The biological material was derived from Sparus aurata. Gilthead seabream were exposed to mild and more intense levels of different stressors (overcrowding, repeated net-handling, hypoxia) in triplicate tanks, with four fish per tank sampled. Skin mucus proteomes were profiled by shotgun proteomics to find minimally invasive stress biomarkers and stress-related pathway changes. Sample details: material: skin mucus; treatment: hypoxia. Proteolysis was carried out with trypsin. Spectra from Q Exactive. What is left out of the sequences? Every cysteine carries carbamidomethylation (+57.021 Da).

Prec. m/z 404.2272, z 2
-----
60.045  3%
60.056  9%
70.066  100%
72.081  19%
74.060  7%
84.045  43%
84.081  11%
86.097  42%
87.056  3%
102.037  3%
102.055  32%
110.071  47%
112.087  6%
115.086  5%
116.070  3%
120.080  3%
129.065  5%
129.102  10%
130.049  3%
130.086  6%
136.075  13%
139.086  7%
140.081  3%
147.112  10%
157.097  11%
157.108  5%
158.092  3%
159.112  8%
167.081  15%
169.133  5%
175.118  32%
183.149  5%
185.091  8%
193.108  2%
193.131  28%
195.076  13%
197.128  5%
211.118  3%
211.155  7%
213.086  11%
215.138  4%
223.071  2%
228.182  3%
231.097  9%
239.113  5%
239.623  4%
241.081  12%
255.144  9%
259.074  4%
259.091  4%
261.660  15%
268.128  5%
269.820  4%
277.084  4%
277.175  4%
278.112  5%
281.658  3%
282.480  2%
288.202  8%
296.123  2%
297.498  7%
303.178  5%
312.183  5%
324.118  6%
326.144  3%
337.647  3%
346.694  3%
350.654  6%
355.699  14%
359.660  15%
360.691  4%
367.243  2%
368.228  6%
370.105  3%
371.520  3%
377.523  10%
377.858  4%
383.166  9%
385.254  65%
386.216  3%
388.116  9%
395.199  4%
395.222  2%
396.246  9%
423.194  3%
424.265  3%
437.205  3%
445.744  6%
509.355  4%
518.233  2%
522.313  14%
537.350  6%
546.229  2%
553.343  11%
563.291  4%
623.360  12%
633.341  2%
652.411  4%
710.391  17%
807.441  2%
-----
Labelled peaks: 60.045 is imm. S; 70.066 is imm. P; 74.060 is imm. T; 86.097 is imm. L/I; 110.071 is imm. H; 112.087 is imm. R-NH3; 157.108 is y1-H2O; 158.092 is y1-NH3; 175.118 is y1; 288.202 is y2; 326.144 is internal-HTS; 346.694 is y6-H2O++; 355.699 is y6++; 367.243 is y3-H2O; 368.228 is y3-NH3; 385.254 is y3; 395.199 is a4; 395.222 is precursor-H2O++; 423.194 is b4; 710.391 is y6; 807.441 is precursor
Best candidate: PHTSPLR (confidence 60%); alternatively HTPSPLR (confidence 10%)